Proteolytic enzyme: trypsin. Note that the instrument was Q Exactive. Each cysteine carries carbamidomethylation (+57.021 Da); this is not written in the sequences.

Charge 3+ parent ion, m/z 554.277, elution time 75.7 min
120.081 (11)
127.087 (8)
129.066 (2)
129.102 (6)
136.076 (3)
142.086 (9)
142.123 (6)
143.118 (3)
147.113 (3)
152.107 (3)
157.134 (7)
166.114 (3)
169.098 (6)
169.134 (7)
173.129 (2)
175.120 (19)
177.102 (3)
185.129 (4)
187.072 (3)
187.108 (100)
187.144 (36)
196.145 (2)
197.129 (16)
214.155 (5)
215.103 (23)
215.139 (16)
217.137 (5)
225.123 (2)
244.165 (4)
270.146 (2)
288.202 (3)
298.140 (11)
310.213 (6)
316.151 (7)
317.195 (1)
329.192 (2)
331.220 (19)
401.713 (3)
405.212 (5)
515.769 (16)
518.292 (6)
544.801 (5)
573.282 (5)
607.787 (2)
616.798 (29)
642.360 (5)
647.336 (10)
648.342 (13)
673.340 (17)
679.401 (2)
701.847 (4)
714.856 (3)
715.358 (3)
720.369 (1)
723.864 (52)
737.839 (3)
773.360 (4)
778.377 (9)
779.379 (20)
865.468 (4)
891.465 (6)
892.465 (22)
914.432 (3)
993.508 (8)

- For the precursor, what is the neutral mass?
  The calculation (m/z − 1.00728) × 3 returns 1659.809 Da.

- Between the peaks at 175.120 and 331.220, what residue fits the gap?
  Observed 156.100, residue mass 156.101, matched to arginine (R).

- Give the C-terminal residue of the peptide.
  Arginine, symbol R.

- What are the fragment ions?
  175.120  y1 +R
331.220  y2 +R
166.114  y2(2+)
401.713  y6(2+)
515.769  y8(2+) +VE
573.282  y9(2+) +D
616.798  y10(2+) +S
673.340  y11(2+) +L
723.864  y12(2+) +T
215.103  b2 +DV
316.151  b3 +T
914.432  y7-17
607.787  y10-18(2+)
714.856  y12-18(2+)
715.358  y12-17(2+)
298.140  b3-18
187.108  a2
187.144  internal TL-28
197.129  internal TL-18
215.139  internal TL

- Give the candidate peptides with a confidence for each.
  DVTLSDVENELDRR (99%)